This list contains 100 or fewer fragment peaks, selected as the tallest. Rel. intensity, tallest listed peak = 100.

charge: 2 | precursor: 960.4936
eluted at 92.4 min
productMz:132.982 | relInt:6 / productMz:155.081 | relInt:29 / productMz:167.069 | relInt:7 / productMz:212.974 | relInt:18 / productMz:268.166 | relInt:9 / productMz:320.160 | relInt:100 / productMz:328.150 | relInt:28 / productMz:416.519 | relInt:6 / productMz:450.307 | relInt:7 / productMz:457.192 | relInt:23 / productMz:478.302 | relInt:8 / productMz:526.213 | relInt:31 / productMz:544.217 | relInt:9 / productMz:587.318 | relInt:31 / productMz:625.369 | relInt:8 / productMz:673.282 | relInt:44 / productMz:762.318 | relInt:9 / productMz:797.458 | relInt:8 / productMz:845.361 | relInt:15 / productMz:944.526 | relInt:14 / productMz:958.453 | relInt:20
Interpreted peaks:
155.081: PG internal
268.166: LPG internal
320.160: y3
328.150: b3
457.192: b4
478.302: PLPGL internal
526.213: b5-H2O
544.217: b5
587.318: y6
673.282: b6-H2O
762.318: b7
797.458: y8
845.361: b8-H2O
944.526: y9
958.453: b9-H2O
Assignment: [Formyl]-AEVESFATLFPLPGLPGF
Assignment confidence: toss-up, 40%
Alternative assignments: another sequence or form, toss-up, 60%
Precursor neutral mass: 1918.973 Da

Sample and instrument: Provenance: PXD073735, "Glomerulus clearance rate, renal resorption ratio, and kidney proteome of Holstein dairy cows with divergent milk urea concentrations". Sample species: Bos taurus. Sample conditions: strain: German Holstein; material: kidney cortex and medulla; medium: total mixed ration, 15% crude protein. Enzyme: trypsin. Data acquired on Q Exactive HF.